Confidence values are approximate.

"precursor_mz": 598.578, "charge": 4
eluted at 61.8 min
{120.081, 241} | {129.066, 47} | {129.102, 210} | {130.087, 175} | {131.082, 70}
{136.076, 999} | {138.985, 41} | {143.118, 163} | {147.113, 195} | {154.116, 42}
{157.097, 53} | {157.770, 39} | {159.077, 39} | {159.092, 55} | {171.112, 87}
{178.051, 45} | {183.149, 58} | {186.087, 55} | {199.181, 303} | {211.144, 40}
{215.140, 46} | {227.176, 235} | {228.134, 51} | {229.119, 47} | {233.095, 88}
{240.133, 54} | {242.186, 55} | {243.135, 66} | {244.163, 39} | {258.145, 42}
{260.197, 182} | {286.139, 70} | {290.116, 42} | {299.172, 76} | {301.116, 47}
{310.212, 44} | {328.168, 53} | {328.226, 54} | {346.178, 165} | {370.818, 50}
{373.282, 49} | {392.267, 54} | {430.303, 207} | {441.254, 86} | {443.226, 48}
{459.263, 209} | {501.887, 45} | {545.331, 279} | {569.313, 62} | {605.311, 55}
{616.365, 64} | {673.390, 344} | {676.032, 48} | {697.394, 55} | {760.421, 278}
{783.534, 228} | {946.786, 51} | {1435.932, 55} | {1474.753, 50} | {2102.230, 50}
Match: IITMLPTSINAIEAYSGAN[Deamidated]GILK, 0.99
Modifications: deamidation on N19; Elemental formula: C107H179N25O34S; Intensity explained: 75%; From protein: 3-hydroxyisobutyrate dehydrogenase, mitochondrial (HIBADH, P31937); Location: 99-121; Species: Homo sapiens; Neutral mass: 2390.283 Da
Assignments:
m/z 129.066: int(GA)
m/z 129.102: y1-H2O
m/z 130.087: y1-NH3
m/z 136.076: imm. Y
m/z 143.118: int(GI-CO)
m/z 147.113: y1
m/z 171.112: int(GI)
m/z 183.149: int(LP-CO)
m/z 186.087: int(NA)
m/z 199.181: a2
m/z 211.144: int(LP)
m/z 215.140: int(IT)
m/z 227.176: b2
m/z 228.134: int(IN)
m/z 233.095: int(TM)
m/z 242.186: y2-H2O
m/z 243.135: int(IE)
m/z 260.197: y2
m/z 286.139: int(PTS)
m/z 299.172: int(INA)
m/z 301.116: int(GAN[Deamidated]G)
m/z 310.212: b3-H2O
m/z 328.168: int(ITM-H2O)
m/z 328.226: b3
m/z 346.178: int(ITM)
m/z 373.282: y3
m/z 430.303: y4
m/z 441.254: b4-H2O
m/z 459.263: b4
m/z 545.331: y5
m/z 616.365: y6
m/z 673.390: y7
m/z 760.421: y8

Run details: Sample source (organism): Homo sapiens. Proteins were digested with trypsin. The experiment used HCD for fragmentation.